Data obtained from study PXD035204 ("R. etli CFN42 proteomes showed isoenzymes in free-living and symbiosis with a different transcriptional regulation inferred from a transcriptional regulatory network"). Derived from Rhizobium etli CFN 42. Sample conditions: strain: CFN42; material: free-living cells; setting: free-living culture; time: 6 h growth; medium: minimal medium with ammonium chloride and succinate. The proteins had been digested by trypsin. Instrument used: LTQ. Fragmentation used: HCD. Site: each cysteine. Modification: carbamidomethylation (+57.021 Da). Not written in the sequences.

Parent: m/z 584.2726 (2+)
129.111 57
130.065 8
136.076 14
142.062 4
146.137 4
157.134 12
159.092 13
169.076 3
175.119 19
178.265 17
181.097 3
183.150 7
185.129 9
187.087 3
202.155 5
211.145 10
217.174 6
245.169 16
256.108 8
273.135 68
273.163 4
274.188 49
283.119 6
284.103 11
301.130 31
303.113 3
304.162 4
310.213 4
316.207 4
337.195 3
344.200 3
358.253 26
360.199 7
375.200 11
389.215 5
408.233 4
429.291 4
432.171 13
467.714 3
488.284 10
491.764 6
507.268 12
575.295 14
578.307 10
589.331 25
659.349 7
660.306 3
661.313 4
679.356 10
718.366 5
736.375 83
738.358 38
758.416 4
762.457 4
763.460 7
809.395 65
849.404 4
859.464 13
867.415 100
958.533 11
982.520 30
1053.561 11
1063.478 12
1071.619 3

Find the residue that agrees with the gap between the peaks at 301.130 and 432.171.
A difference of 131.041 is observed; it matches methionine (M), residue mass 131.040.

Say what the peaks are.
y1 +R (175.119); y4 +GGA (360.199); y5 +F (507.268); y6 +A (578.307); y7 +T (679.356); y8 +G (736.375); y9 +M (867.415); b2 +NW (301.130); b3 +M (432.171); y8-H2O (718.366); y9-H2O (849.404); b2-H2O (283.119); b2-NH3 (284.103); a2 (273.135); imm. W (159.092)

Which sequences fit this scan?
#1 NWMGTAFGGAR (almost certain)

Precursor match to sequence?
Theoretical m/z = 584.2718, thus error = +1.3 ppm.

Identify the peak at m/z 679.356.
m/z 679.356: y7, the last 7 residues (TAFGGAR), charge 1+.

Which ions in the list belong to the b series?
b2 and b3.

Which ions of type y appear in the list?
y1, y4, y5, y6, y7, y8 and y9.